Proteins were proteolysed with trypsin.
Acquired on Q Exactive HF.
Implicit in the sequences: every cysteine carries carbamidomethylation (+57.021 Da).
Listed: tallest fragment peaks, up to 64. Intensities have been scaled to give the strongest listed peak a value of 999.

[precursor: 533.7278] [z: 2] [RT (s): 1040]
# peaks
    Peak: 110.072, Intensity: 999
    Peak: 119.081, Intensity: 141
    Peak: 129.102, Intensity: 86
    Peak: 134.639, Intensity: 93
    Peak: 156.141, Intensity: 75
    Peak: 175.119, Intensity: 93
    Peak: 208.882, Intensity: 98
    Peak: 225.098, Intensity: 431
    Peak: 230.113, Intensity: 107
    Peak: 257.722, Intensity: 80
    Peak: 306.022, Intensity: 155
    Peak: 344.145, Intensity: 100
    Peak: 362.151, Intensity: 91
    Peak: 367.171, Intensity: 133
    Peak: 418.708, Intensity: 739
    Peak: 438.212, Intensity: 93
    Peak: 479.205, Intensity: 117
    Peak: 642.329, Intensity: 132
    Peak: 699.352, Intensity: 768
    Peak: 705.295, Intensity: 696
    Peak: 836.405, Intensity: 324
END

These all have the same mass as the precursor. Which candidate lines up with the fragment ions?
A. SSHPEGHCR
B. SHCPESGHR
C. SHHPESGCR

C (SHHPESGCR). The b and y ion matches total 1 for A, 2 for B and 6 for C.

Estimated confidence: very strong, 99%
Fragment ions: {"110.07": "imm H", "175.12": "y1", "225.10": "b2", "230.11": "b4²⁺", "344.15": "b3-H2O", "362.15": "b3", "479.21": "y4", "705.30": "y6"}